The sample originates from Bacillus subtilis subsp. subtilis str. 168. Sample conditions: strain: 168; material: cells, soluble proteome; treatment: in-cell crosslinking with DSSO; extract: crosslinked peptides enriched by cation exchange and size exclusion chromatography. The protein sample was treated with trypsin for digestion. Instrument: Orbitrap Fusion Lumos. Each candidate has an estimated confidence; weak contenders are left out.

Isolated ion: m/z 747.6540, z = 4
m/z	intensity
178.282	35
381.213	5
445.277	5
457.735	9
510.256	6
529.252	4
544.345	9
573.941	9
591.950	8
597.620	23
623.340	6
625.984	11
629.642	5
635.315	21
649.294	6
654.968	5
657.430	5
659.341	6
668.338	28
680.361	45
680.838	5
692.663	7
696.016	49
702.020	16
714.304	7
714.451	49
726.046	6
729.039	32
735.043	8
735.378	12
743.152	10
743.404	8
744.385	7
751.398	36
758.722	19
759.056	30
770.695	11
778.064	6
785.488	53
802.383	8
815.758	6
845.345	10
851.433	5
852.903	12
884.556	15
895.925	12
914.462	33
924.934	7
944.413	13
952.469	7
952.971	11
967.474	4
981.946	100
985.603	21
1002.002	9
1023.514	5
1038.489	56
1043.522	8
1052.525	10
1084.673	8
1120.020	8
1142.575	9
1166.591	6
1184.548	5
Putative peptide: KETNIPVFHDDQHGTAIVTVAGLVNALK
Certainty: probable
PTMs: none; Formula: C133H215N37O41; Monoisotopic mass: 2986.5876 Da; Bond coverage: 10 of 27; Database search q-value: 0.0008; From protein: Bifunctional malic/malolactic enzyme (ytsJ, O34962); Location: 149-176; Protein's organism: Bacillus subtilis; Precursor neutral mass: 2986.587 Da
Fragment assignments:
178.282	35	?
381.213	5	?
445.277	5	y4
457.735	9	?
510.256	6	?
529.252	4	?
544.345	9	y5
573.941	9	b15+++
591.950	8	?
597.620	23	b16+++
623.340	6	?
625.984	11	?
629.642	5	?
635.315	21	b17+++
649.294	6	?
654.968	5	?
657.430	5	y6
659.341	6	?
668.338	28	b18+++
680.361	45	?
680.838	5	?
692.663	7	?
696.016	49	?
702.020	16	b19+++
714.304	7	?
714.451	49	y7
726.046	6	?
729.039	32	?
735.043	8	b20+++
735.378	12	b20+++ isotope
743.152	10	precursor-H2O++++
743.404	8	precursor-NH3++++
744.385	7	?
751.398	36	?
758.722	19	b21+++
759.056	30	b21+++ isotope
770.695	11	?
778.064	6	?
785.488	53	y8
802.383	8	?
815.758	6	?
845.345	10	?
851.433	5	?
852.903	12	?
884.556	15	y9
895.925	12	b16++
914.462	33	?
924.934	7	?
944.413	13	?
952.469	7	b17++
952.971	11	b17++ isotope
967.474	4	?
981.946	100	?
985.603	21	y10
1002.002	9	b18++
1023.514	5	?
1038.489	56	?
1043.522	8	b19-H2O++
1052.525	10	b19++
1084.673	8	y11
1120.020	8	?
1142.575	9	?
1166.591	6	?
1184.548	5	?